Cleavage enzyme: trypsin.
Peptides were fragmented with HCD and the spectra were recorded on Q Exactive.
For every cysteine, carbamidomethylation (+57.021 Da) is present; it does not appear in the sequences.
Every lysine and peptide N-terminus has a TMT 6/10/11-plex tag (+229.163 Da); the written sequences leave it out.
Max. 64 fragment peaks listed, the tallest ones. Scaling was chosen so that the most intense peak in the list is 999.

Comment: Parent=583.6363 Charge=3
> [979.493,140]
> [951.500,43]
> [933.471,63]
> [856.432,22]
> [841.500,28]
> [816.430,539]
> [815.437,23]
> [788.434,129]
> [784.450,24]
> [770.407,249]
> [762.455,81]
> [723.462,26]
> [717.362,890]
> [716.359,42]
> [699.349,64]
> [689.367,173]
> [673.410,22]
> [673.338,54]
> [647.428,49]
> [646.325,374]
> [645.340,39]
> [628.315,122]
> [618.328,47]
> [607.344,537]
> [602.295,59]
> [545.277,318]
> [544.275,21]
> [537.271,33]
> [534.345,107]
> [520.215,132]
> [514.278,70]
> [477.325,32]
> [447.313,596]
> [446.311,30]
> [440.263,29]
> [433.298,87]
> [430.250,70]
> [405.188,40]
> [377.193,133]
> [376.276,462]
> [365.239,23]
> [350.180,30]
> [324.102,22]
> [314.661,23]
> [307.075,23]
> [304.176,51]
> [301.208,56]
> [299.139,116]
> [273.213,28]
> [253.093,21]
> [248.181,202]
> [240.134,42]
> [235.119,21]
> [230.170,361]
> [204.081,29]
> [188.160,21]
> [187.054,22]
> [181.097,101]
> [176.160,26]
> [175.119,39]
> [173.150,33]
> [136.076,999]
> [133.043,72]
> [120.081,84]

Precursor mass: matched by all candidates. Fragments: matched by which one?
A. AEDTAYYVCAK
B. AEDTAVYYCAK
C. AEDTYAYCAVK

Answer: B, AEDTAVYYCAK. Matched b and y ion counts: 9 for A, 13 for B and 5 for C.

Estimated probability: 99%
Marked peaks: immonium Y = 136.076 | b5 = 717.362 | y2 = 447.313 | b6 = 816.430 | y3 = 607.344 | y1 = 376.276 | b4 = 646.325 | tag ion = 230.170 | b3 = 545.277 | y4 = 770.407 | a5 = 689.367 | b7 = 979.493 | y4-NH3++ = 377.193 | a6 = 788.434 | b4-H2O = 628.315 | immonium C(cam) = 133.043 | b2 = 430.250 | b5-H2O = 699.349 | y5 = 933.471 | b1 = 301.208 | y3++ = 304.176 | a4 = 618.328 | a7 = 951.500 | a1 = 273.213 | internal-YC = 324.102